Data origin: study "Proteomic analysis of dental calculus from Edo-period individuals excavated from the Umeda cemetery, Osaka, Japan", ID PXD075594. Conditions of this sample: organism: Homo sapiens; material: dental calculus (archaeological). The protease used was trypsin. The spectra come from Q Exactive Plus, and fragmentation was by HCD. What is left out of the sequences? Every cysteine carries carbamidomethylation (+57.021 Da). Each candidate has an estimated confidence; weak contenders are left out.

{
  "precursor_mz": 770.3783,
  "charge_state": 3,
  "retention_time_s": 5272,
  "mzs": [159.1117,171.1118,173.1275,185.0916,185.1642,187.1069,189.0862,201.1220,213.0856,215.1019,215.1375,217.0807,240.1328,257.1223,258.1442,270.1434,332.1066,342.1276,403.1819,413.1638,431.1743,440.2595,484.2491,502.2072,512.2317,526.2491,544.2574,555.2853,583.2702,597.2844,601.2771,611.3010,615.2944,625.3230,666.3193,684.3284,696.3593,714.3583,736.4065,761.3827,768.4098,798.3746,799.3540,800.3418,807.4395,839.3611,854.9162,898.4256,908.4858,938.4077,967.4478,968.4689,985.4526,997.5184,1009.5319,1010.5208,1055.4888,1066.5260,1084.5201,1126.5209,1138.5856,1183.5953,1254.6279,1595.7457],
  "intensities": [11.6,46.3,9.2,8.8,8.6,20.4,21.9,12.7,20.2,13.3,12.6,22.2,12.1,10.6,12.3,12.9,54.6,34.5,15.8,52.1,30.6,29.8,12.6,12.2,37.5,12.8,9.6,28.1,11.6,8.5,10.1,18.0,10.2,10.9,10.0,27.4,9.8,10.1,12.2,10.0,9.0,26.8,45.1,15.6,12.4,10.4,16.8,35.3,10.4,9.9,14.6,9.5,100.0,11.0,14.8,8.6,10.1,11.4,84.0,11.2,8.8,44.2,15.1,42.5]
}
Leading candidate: AVSEDVLPDEAVVSVDEN[Deamidated]GHVK
ID confidence: 99%
Theoretical neutral mass: 2308.1071 Da
Mass error: +2.6 ppm
Bond coverage: 14 of 21
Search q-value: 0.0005
Assignments: 159.1117 is int(VS-CO), 171.1118 is b2, 185.0916 is int(PD-CO), 187.1069 is int(VS), 189.0862 is int(SE-CO), 213.0856 is int(PD), 215.1019 is int(DV), 217.0807 is int(SE), 240.1328 is b3-H2O, 258.1442 is b3, 332.1066 is int(SED), 342.1276 is int(PDE), 413.1638 is int(PDEA), 431.1743 is int(VSED), 440.2595 is y4, 502.2072 is b5, 512.2317 is int(PDEAV), 555.2853 is y5, 583.2702 is b6-H2O, 601.2771 is b6, 611.3010 is int(PDEAVV), 666.3193 is y6-H2O, 684.3284 is y6, 696.3593 is b7-H2O, 714.3583 is b7, 798.3746 is y15++, 799.3540 is y7, 854.9162 is y16++, 898.4256 is y8, 967.4478 is y9-H2O, 985.4526 is y9, 1055.4888 is b10, 1084.5201 is y10, 1126.5209 is b11, 1183.5953 is y11, 1254.6279 is y12, 1595.7457 is y15